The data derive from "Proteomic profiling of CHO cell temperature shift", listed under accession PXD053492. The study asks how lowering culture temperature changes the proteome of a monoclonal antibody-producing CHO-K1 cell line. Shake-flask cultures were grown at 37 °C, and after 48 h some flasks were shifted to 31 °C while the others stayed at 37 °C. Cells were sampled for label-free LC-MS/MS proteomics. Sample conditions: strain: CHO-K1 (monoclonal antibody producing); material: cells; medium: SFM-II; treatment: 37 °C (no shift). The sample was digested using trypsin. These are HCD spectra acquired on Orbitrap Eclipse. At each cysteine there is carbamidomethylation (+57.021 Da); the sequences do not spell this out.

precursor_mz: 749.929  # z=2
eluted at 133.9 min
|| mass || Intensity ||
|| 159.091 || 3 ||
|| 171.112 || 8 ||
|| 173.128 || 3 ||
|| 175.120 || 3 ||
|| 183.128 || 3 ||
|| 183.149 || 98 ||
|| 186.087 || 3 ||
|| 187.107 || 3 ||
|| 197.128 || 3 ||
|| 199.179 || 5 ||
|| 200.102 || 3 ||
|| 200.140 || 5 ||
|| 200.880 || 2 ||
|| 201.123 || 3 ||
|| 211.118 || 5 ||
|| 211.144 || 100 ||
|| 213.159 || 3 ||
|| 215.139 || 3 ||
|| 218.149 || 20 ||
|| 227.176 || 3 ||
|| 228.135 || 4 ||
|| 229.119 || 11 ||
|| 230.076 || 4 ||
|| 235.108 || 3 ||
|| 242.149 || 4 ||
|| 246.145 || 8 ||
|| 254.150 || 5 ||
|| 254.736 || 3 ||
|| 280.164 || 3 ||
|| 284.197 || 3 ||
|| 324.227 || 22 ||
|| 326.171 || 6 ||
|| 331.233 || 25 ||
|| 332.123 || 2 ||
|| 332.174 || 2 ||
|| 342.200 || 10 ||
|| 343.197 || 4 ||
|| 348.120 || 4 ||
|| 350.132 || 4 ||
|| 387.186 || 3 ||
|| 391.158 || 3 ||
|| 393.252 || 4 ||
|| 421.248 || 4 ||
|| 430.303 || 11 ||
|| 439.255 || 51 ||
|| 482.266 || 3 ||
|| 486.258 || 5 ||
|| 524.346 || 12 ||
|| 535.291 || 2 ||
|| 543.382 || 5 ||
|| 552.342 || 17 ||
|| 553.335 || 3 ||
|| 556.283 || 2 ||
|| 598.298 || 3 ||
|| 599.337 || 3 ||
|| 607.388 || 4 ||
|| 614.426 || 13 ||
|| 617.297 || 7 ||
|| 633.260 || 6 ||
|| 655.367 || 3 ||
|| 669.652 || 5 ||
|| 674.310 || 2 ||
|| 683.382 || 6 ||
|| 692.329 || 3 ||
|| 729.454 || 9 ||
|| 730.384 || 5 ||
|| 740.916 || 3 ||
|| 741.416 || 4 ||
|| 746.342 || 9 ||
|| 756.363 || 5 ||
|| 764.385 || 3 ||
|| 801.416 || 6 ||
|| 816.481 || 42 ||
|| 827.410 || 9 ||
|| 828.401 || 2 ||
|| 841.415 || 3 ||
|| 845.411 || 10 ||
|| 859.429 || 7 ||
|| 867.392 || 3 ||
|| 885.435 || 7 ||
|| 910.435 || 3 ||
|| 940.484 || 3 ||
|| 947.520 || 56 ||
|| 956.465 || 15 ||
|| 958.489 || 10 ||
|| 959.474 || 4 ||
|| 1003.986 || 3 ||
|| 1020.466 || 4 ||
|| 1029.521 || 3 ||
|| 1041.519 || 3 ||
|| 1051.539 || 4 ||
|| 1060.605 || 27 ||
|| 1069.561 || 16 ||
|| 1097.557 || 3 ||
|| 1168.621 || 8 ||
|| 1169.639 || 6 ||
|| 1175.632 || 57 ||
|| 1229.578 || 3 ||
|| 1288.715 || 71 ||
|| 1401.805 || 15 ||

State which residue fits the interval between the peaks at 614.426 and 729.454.
Observed difference: 115.028. Matching residue: aspartate (D). Residue mass: 115.027.

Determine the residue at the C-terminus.
Lysine (K).

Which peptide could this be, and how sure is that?
- PLLDLMSDALVLAK | 99%

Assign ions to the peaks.
183.149: a(2)
199.179: int(LL-CO)
200.140: y(2)-H2O
201.123: y(2)-NH3
211.144: b(2)
213.159: int(LV)
218.149: y(2)
227.176: int(LL)
229.119: int(LD)
284.197: int(ALV)
324.227: b(3)
331.233: y(3)
342.200: int(LLD)
387.186: int(SDAL)
421.248: b(4)-H2O
430.303: y(4)
439.255: b(4)
524.346: a(5)
543.382: y(5)
552.342: b(5)
614.426: y(6)
683.382: b(6)
729.454: y(7)
740.916: precursor-H2O++
741.416: precursor-NH3++
816.481: y(8)
885.435: b(8)
947.520: y(9)
956.465: b(9)
1051.539: b(10)-H2O
1060.605: y(10)
1069.561: b(10)
1168.621: b(11)
1175.632: y(11)
1288.715: y(12)
1401.805: y(13)

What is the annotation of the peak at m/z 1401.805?
That's y(13) at m/z 1401.805, in other words the last 13 residues (LLDLMSDALVLAK), charge 1+.